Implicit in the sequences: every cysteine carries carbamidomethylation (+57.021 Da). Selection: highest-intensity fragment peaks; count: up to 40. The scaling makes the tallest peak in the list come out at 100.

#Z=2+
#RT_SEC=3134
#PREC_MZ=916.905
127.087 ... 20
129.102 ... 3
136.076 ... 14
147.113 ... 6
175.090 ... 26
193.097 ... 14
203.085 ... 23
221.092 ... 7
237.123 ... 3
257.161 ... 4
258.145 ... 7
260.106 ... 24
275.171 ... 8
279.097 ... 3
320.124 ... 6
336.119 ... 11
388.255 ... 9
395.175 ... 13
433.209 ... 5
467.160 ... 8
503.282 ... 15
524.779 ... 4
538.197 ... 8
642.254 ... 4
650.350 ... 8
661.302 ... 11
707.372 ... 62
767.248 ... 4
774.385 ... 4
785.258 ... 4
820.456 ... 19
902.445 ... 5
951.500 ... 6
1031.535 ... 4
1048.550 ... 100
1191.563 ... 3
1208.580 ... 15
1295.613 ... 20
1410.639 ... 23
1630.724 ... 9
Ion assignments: 147.11 is y(1) +K | 275.17 is y(2) +Q | 388.26 is y(3) +L | 503.28 is y(4) +D | 650.35 is y(5) +F | 707.37 is y(6) +G | 820.46 is y(7) +I | 951.50 is y(8) +M | 1048.55 is y(9) +P | 524.78 is y(9)(2+) | 1208.58 is y(10) +C | 1295.61 is y(11) +S | 1410.64 is y(12) +D | 1630.72 is y(14) +GY | 203.09 is b(2) +AM | 260.11 is b(3) +G | 538.20 is b(5) +YD | 785.26 is b(7) +SC | 129.10 is y(1)-18 | 257.16 is y(2)-18 | 258.15 is y(2)-17 | 1191.56 is y(10)-17 | 767.25 is b(7)-18 | 175.09 is a(2) | 193.10 is internal-GY-28 | 221.09 is internal-GY | 279.10 is internal-YD | 320.12 is internal-GFD | 336.12 is internal-GYD | 433.21 is internal-IGFD | 467.16 is internal-MGYD | 661.30 is internal-PMIGFD | 136.08 is imm Y
Proposed peptides:
#1 AMGYDSCPMIGFDLQK, 99%
Chemical formula: C79H121N19O25S3
Monoisotopic mass: 1831.7943 Da
Explained intensity: 90%
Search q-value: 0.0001
Taxon: Synechocystis sp.
Precursor neutral mass: 1831.795 Da

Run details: Biological source: Synechocystis sp. PCC 6803 substr. GT-I. Conditions of this sample: strain: PCC 6803 substrain GT-I; material: cells; medium: BG-11; setting: turbidostat photobioreactor, artificial day-night light regime, 7% CO2. The peptides result from digestion with trypsin. Instrument: Q Exactive HF; fragmentation: HCD.